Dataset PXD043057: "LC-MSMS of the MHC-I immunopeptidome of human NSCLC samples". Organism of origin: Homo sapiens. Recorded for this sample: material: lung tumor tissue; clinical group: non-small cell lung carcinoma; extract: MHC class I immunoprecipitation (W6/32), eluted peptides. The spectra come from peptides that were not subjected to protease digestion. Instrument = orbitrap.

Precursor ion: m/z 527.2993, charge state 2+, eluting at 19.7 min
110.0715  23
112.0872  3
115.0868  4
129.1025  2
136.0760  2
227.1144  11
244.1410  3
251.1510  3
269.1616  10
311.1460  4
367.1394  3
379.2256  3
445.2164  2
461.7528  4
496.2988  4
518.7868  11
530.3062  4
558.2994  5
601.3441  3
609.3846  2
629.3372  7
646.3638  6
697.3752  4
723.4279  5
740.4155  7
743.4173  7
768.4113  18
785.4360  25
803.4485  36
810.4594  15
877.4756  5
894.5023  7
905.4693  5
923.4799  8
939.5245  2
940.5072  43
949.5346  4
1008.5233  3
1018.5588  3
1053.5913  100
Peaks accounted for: [(269.1616, "y2"), (496.2988, "y4"), (609.3846, "y5"), (723.4279, "y6"), (810.4594, "y7"), (244.1410, "b2"), (445.2164, "b4"), (558.2994, "b5"), (629.3372, "b6"), (785.4360, "b7"), (461.7528, "b8²⁺"), (251.1510, "y2-H2O"), (949.5346, "y8-NH3"), (227.1144, "b2-NH3"), (768.4113, "b7-NH3"), (905.4693, "b8-NH3"), (530.3062, "a5"), (601.3441, "a6"), (518.7868, "p-NH3²⁺"), (1053.5913, "p"), (110.0715, "immonium H"), (112.0872, "immonium R-NH3")]
Hits:
- SRSNIARHL, 0.99
Mods: none
Molecular formula: C43H76N18O13
Matched intensity: 64%
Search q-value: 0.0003
Source protein: Immunoglobulin superfamily member 6 (IGSF6, O95976)
Position in protein: 5-13